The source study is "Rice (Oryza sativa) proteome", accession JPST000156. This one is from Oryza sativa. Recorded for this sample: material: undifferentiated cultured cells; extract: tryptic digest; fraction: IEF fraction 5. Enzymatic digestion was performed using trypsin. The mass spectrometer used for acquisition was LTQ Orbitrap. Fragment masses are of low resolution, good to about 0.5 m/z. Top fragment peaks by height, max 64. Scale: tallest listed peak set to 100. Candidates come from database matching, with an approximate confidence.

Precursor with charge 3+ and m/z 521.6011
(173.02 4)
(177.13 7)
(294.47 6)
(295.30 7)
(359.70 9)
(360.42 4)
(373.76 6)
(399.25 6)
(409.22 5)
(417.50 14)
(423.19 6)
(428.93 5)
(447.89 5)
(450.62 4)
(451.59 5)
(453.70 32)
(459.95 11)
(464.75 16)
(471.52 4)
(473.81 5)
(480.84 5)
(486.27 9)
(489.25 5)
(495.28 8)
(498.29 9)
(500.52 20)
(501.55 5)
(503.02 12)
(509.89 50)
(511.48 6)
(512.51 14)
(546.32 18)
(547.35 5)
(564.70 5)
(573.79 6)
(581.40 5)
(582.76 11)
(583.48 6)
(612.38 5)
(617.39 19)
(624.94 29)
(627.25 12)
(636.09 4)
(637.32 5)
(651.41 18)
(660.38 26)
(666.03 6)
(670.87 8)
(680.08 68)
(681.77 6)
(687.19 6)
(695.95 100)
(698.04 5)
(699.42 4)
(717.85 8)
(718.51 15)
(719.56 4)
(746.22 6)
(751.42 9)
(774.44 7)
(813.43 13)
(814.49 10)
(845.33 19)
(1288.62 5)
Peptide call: GFGHVEFATAEAAKK (90%)
Mods: none
Calculated monoisotopic mass: 1561.7889 Da
Bonds covered: 12 of 14
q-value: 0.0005
Ions assigned: 680.08 = y13++, 453.70 = y13+++, 500.52 = b10-H2O++, 845.33 = b8+, 617.39 = y6+, 651.41 = y12++, 546.32 = y5+, 464.75 = b9-H2O++, 718.51 = y7+, 417.50 = y4+, 627.25 = b6+, 503.02 = y14+++, 582.76 = y11++, 459.95 = y9-H2O++, 498.29 = b5+, 359.70 = y7++, 670.87 = y13-H2O++, 177.13 = a2+, 774.44 = b7+, 423.19 = b8++, 1288.62 = b13+, 547.35 = y5+ isotope, 473.81 = b9++, 719.56 = y7+ isotope